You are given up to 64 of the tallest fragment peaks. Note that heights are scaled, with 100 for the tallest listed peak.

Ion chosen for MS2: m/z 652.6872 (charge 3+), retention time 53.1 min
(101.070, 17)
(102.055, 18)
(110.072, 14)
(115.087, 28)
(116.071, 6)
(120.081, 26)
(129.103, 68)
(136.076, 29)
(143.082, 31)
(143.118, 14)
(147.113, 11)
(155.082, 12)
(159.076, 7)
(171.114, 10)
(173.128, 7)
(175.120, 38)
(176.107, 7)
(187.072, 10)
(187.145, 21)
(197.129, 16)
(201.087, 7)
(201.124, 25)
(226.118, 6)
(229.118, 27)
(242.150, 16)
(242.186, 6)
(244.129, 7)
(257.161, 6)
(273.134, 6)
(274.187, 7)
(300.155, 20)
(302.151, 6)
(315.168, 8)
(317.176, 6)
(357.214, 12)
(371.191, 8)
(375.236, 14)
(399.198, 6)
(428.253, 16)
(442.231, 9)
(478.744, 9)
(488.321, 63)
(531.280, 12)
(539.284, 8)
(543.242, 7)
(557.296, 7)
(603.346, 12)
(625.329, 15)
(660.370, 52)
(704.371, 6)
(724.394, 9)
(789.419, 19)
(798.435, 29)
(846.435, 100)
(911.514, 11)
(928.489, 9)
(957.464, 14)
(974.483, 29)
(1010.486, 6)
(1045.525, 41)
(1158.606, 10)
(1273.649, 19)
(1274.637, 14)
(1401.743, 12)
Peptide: AAVEALKDIAQGEGDLTVR
Estimated confidence: almost certain
PTMs: none
Molecular formula: C83H142N24O30
Monoisotopic mass: 1955.0324 Da
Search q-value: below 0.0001
Order not fixed by the main ion series: none
Annotation:
y1 175.12
y2 274.19
y3 375.24
y4 488.32
y5 603.35
y6 660.37
y7 789.42
y8 846.44
y9 974.48
y10 1045.53
y11 1158.61
y12 1273.65
y13 1401.74
b2 143.08
b3 242.15
b4 371.19
b5 442.23
b8 798.44
b9 911.51
y2-NH3 257.16
y9-NH3 957.46
y9-H2O 2+ 478.74
a2 115.09
internal AV-CO 143.12
internal GE-CO 159.08
internal AV 171.11
internal TV-CO 173.13
internal GE 187.07
internal EA 201.09
internal TV 201.12
internal VE 229.12
internal LK 242.19
internal KD 244.13
internal AVE 300.16
internal LKD 357.21
internal ALKD 428.25
immonium Q 101.07
immonium E 102.06

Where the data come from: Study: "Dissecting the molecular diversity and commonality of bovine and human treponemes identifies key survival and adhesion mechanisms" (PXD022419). Experimental condition: material: cell pellet. Digestion was done with trypsin. Run on Q Exactive.